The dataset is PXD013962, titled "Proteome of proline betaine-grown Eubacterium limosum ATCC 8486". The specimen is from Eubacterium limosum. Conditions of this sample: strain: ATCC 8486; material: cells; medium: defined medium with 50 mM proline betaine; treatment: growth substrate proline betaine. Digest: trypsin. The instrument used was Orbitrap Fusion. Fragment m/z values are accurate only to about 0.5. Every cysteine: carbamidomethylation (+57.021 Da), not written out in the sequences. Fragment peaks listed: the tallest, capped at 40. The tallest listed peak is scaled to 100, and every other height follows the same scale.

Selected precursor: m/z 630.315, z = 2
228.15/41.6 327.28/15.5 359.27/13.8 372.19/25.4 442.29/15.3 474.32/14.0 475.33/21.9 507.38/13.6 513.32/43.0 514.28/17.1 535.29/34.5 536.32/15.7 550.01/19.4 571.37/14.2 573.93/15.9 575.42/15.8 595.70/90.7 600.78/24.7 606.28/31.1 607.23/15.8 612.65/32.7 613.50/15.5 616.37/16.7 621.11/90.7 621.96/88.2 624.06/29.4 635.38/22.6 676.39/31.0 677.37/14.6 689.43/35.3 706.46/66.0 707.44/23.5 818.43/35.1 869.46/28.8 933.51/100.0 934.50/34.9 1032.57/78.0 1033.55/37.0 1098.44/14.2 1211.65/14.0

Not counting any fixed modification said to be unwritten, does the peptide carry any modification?
No, none to report.

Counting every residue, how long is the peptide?
11 residues long.

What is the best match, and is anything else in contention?
LNVDENTDLAR
Posterior probability: 99%

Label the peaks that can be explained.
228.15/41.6 [b2] 327.28/15.5 [b3] 359.27/13.8 [y3] 372.19/25.4 [none] 442.29/15.3 [b4] 474.32/14.0 [y4] 475.33/21.9 [none] 507.38/13.6 [none] 513.32/43.0 [none] 514.28/17.1 [none] 535.29/34.5 [none] 536.32/15.7 [none] 550.01/19.4 [none] 571.37/14.2 [b5] 573.93/15.9 [y10^2] 575.42/15.8 [y5] 595.70/90.7 [none] 600.78/24.7 [none] 606.28/31.1 [none] 607.23/15.8 [none] 612.65/32.7 [none] 613.50/15.5 [none] 616.37/16.7 [none] 621.11/90.7 [prec-H2O^2] 621.96/88.2 [none] 624.06/29.4 [none] 635.38/22.6 [none] 676.39/31.0 [none] 677.37/14.6 [none] 689.43/35.3 [y6] 706.46/66.0 [none] 707.44/23.5 [none] 818.43/35.1 [y7] 869.46/28.8 [none] 933.51/100.0 [y8] 934.50/34.9 [y8 M+1] 1032.57/78.0 [y9] 1033.55/37.0 [y9 M+1] 1098.44/14.2 [none] 1211.65/14.0 [none]

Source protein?
Thioredoxin (B2M23_03015, A0AAC9W259), residues 59 to 69.

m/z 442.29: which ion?
Peak m/z 442.29 -> b4: the first 4 residues (LNVD), charge 1+.

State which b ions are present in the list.
b2, b3, b4 and b5.